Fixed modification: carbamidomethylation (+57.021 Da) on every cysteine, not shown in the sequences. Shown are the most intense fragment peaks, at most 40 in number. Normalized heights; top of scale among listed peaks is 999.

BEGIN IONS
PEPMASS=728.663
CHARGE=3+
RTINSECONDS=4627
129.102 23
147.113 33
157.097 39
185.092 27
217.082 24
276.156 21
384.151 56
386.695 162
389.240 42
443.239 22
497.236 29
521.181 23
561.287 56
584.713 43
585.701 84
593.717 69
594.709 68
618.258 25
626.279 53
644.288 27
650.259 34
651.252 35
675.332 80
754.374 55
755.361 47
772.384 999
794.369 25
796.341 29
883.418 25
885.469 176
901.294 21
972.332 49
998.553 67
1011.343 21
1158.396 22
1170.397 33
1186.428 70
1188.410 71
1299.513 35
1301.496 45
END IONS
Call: SPSM(+15.99)AQDSGASELLPNGDLEK and a sodium ion in place of a proton (+21.982 Da), position not fixed by the fragments - fairly confident
Taxon: Homo sapiens | Precursor neutral mass: 2182.967 Da
Annotation: {"129.102": "y1-H2O", "147.113": "y1", "157.097": "a2", "185.092": "b2", "217.082": "internal-SE", "276.156": "y2", "384.151": "internal-PNGD", "386.695": "y7(2+)", "389.240": "y3", "443.239": "y8(2+)", "497.236": "internal-PNGDL", "561.287": "y5", "618.258": "b6", "626.279": "internal-PNGDLE", "675.332": "y6", "754.374": "y7-H2O", "755.361": "y7-NH3", "772.384": "y7", "883.418": "y17(2+)", "885.469": "y8", "998.553": "y9", "1186.428": "b12", "1299.513": "b13"}

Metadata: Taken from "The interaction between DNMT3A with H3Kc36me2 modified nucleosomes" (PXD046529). Source species: Homo sapiens. Sample conditions: material: recombinant DNMT3A1 (1-427) in complex with H3Kc36me2 nucleosomes; treatment: EDC/sulfo-NHS cross-linking; extract: gel bands above DNMT3A1 1-427, tryptic digest. The peptides come from proteins digested with trypsin. What were the spectra measured on? Orbitrap Fusion Lumos.